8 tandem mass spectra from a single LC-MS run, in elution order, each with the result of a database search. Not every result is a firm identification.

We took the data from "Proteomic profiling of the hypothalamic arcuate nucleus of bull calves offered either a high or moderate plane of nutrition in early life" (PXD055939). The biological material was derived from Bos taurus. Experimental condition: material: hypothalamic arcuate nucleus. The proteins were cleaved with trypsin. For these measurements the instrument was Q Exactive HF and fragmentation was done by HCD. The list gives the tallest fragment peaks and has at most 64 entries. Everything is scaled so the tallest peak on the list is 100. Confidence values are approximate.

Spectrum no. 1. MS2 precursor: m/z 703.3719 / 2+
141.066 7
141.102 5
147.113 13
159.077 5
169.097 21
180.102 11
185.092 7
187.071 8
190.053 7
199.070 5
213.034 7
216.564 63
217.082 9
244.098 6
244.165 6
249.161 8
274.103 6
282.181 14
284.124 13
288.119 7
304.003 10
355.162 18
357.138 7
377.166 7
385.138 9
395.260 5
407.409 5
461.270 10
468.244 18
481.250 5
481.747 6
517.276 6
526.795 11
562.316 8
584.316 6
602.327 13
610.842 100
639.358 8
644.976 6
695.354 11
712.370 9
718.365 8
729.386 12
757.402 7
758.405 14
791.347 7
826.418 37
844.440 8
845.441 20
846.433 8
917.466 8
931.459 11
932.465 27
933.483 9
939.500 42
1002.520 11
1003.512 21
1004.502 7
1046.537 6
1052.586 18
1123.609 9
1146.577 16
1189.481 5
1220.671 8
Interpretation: ESHLIPFFKC(cam)K
Confidence in the match: uncertain
Runners-up: none close
Peak annotations: 147.113 y1, 826.418 y6, 939.500 y7, 1052.586 y8, 526.795 y8(2+), 217.082 b2, 199.070 b2-H2O

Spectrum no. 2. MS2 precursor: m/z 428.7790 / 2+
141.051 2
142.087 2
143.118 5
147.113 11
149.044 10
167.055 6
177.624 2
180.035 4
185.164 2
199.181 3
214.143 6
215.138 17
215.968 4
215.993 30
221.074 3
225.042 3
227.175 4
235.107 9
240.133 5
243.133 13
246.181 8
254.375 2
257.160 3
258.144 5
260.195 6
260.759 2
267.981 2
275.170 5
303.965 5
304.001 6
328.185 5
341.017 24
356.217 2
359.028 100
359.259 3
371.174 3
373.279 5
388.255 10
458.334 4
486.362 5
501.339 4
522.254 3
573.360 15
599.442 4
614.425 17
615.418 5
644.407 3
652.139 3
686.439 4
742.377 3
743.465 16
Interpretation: LELLLQK
Confidence in the match: favoured
Runners-up: IELLLQK - outside chance
Mass alone cannot separate the I and L versions.
Peak annotations (top candidate): 147.113 y1, 275.170 y2, 388.255 y3, 501.339 y4, 614.425 y5, 743.465 y6, 243.133 b2, 356.217 b3, 257.160 y2-H2O, 258.144 y2-NH3, 215.138 a2

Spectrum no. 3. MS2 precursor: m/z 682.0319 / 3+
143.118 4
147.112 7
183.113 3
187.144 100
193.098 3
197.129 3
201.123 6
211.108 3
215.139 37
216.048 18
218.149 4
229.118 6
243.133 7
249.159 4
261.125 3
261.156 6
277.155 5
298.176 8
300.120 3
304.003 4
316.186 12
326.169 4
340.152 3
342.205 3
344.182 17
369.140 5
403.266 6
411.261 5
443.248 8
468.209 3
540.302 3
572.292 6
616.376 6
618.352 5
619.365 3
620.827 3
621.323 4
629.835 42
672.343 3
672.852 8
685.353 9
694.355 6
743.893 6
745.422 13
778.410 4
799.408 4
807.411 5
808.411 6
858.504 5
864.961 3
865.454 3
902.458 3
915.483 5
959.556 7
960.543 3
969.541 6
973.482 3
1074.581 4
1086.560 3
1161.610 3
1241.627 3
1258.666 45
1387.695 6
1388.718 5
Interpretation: TITHPRLC(cam)QYVDISRGK
Confidence in the match: outside chance
Runners-up: none close
Peak annotations: 147.112 y1, 864.961 y14(2+), 915.483 y15(2+), 215.139 b2, 316.186 b3, 685.353 b11(2+), 799.408 b13(2+), 197.129 b2-H2O, 298.176 b3-H2O, 187.144 a2

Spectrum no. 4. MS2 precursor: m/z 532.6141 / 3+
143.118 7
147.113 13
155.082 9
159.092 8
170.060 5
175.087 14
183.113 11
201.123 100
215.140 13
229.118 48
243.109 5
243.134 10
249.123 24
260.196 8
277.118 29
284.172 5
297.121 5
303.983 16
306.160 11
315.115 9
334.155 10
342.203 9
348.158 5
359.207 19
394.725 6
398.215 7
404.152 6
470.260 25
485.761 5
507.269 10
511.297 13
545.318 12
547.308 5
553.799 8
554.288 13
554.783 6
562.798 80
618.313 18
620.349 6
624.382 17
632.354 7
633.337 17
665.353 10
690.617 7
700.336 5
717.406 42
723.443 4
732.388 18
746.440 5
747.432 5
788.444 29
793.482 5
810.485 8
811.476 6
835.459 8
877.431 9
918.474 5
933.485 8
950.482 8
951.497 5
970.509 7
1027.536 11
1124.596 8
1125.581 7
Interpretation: unidentified
Some peaks fit a peptide that may have been co-isolated: FEAPLFNAR, 2+, precursor 532.78. Ions: 277.118 b2, 348.158 b3, 507.269 y4, 620.349 y5, 717.406 y6, 788.444 y7

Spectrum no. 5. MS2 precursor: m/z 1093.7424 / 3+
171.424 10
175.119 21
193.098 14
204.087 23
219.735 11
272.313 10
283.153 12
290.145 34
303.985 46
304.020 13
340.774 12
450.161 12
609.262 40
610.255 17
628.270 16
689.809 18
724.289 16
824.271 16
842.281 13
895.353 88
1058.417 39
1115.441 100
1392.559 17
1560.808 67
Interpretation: GGDGYDGGYGGFDDYGGYNNYGYGNDGFDDR
Confidence in the match: probable
Runners-up: none close
Modifications: none | From protein: Heteroous nuclear ribonucleoprotein H3 (HNRNPH3, A0A3Q1N8Z4) | Residues the ladder does not order: G1-Y5, D6-Y21, G24-N25, G27-D29
Peak annotations: 175.119 y1, 290.145 y2, 609.262 y5, 724.289 y6, 895.353 y8, 1058.417 y9, 1115.441 y10, 450.161 b5

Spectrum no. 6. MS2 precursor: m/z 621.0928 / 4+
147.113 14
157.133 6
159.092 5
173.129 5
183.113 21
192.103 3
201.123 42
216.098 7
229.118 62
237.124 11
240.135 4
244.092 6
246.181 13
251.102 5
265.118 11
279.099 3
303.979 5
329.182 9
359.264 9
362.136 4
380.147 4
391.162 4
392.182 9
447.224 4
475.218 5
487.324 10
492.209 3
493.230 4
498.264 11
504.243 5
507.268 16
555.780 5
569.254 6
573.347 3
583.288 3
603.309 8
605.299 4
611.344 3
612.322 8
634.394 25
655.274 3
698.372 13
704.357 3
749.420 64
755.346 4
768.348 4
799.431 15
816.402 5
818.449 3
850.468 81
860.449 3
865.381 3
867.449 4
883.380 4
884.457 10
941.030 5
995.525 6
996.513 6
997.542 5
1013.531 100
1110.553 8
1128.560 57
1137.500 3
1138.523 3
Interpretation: not identified
Some peaks fit a peptide that may have been co-isolated: LDYTDFQIVK, 2+, precursor 621.33. Ions: 147.113 y1, 229.118 b2, 246.181 y2, 359.264 y3, 392.182 b3, 487.324 y4, 493.230 b4, 634.394 y5, 749.420 y6, 850.468 y7, 883.380 b7, 1013.531 y8, 1128.560 y9

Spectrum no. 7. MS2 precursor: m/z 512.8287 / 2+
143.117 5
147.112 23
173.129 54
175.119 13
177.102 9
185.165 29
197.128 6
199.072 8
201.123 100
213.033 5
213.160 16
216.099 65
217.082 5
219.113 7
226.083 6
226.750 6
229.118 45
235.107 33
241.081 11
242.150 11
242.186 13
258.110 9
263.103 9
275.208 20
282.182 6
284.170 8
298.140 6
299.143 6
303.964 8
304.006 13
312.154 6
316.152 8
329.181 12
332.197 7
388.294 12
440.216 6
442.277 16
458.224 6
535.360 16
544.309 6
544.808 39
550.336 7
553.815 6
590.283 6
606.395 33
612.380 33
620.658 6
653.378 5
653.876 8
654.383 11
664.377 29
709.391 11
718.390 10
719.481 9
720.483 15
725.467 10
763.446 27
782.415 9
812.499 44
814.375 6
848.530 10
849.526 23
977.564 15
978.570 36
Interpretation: VLSIGLPVAR
Confidence in the match: probable
Runners-up: none close
Modifications: none | From protein: Protein MON2 homolog (MON2, A0AAA9T6Y7) | Residues the ladder does not order: V1-L2, G5-L6, P7-A9
Peak annotations: 175.119 y1, 442.277 y4, 612.380 y6, 725.467 y7, 812.499 y8, 213.160 b2, 282.182 b3-H2O, 185.165 a2
Probable co-eluting peptide: VESLQEEIAFLKK, 3+, precursor 511.96. Ions: 147.112 y1, 229.118 b2, 275.208 y2, 316.152 b3, 388.294 y3, 535.360 y4, 606.395 y5, 719.481 y6, 977.564 y8

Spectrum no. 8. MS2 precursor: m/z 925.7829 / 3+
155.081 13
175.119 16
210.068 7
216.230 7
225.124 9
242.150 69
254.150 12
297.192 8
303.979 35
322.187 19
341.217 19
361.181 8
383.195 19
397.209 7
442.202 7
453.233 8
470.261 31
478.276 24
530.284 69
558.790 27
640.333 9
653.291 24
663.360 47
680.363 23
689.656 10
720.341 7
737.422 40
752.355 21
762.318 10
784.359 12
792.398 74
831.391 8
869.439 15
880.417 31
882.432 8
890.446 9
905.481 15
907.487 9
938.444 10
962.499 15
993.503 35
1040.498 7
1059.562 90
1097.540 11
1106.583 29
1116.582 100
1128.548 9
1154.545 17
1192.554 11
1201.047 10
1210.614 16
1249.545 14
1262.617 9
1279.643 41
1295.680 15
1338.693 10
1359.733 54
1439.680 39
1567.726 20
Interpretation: unidentified